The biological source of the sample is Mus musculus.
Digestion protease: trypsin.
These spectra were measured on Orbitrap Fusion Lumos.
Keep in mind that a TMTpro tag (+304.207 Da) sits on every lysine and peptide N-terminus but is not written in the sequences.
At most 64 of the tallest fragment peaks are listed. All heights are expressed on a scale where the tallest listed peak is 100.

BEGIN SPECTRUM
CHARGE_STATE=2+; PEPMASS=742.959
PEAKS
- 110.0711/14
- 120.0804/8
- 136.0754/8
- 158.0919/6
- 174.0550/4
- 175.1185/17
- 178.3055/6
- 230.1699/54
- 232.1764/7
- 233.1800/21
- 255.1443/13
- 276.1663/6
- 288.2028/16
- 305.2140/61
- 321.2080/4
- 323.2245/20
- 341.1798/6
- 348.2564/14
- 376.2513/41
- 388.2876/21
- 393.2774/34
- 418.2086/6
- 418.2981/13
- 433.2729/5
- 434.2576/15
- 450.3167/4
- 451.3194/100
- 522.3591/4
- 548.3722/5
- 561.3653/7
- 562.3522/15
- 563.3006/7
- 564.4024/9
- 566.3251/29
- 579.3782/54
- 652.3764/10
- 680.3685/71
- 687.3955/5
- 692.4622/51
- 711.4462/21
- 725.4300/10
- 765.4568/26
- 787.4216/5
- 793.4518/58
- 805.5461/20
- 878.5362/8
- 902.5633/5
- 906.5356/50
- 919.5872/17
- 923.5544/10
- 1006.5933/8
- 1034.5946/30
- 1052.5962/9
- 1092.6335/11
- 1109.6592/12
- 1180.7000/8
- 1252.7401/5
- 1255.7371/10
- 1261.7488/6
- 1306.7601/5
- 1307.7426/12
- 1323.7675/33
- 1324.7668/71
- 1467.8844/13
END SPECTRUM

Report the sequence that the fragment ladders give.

Given a precursor m/z of 742.959 and a charge of 2+, the neutral mass equals 1483.903 Da.

Reading the y ions from the C-terminus, with water plus a proton (19.018) as the start:
y1 451.3194: +432.3016 = K(+304.21)
y2 579.3782: +128.0588 = Q
y3 692.4622: +113.0840 = L/I
y4 805.5461: +113.0839 = L/I
y5 919.5872: +114.0411 = N
y6 1109.6592: +190.0720 = W(+3.99)
Taking the last y ion from MH+ leaves 375.25 = A with the terminal +304.21

b ladder, read from the N-terminal end, beginning with a proton (1.007):
b1 376.2513: +375.2440 = A with the terminal +304.21
b2 566.3251: +190.0738 = W(+3.99)
b3 680.3685: +114.0434 = N
b4 793.4518: +113.0833 = L/I
b5 906.5356: +113.0838 = L/I
b6 1034.5946: +128.0590 = Q
Mass difference, last b ion to MH+ minus H2O: 432.31 = K(+304.21)

The peptide AW(kyn)NLLQK is the match, with a theoretical mass of 1483.901 Da. The masses do not tell L from I, so that choice is not read from the ladders.

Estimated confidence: good
Labelled peaks: 305.2140 -> tag ion | 348.2564 -> a1 | 376.2513 -> b1 | 418.2086 -> internal-W(kyn)NL | 451.3194 -> y1 | 561.3653 -> y2-H2O | 562.3522 -> y2-NH3 | 566.3251 -> b2 | 579.3782 -> y2 | 652.3764 -> a3 | 680.3685 -> b3 | 692.4622 -> y3 | 765.4568 -> a4 | 793.4518 -> b4 | 805.5461 -> y4 | 878.5362 -> a5 | 902.5633 -> y5-NH3 | 906.5356 -> b5 | 919.5872 -> y5 | 1006.5933 -> a6 | 1034.5946 -> b6 | 1092.6335 -> y6-NH3 | 1109.6592 -> y6